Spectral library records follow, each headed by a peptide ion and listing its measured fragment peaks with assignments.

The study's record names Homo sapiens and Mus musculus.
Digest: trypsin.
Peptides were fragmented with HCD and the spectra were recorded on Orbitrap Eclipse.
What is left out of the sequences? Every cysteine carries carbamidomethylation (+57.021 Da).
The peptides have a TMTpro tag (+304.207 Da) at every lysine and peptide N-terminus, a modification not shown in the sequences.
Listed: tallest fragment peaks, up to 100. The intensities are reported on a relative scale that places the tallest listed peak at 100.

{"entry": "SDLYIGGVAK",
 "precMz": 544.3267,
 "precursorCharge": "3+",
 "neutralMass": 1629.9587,
 "mz_array": [120.081, 136.076, 143.118, 157.097, 171.113, 175.119, 181.472, 181.479, 183.149, 186.124, 214.119, 228.134, 230.170, 232.177, 233.180, 249.160, 262.669, 277.155, 299.208, 305.214, 338.182, 369.212, 388.288, 392.214, 392.247, 435.289, 448.756, 450.317, 451.320, 463.269, 468.278, 489.263, 506.271, 507.274, 521.355, 522.357, 527.301, 592.363, 619.356, 620.358, 621.425, 678.447, 717.457, 734.468, 735.469, 737.414, 739.430, 754.423, 755.426, 765.410, 782.419, 783.421, 848.552, 868.508, 877.361, 896.505, 953.526, 982.552, 1010.547],
 "intensity_array": [2, 47, 2, 2, 6, 3, 1, 6, 2, 2, 4, 6, 6, 2, 4, 3, 1, 1, 2, 8, 2, 1, 3, 2, 4, 1, 1, 2, 44, 1, 1, 1, 3, 61, 4, 73, 2, 8, 4, 90, 5, 8, 1, 1, 21, 1, 1, 1, 24, 3, 5, 100, 1, 1, 1, 7, 7, 1, 14],
 "annotation": ["", "immonium Y", "IG-28 internal", "GV internal", "IG internal", "", "", "", "", "", "GGV internal", "IGG internal", "", "", "", "LY-28 internal", "", "LY internal", "", "whole tag", "", "", "", "", "b1", "", "", "", "y1", "", "", "b2-18", "", "b2", "", "y2", "", "a3", "", "b3", "y3", "y4", "", "", "y5", "", "", "", "a4", "b4-18", "", "b4", "y6", "a5", "", "b5", "b6", "a7", "b7"]}
Reliability: 0.99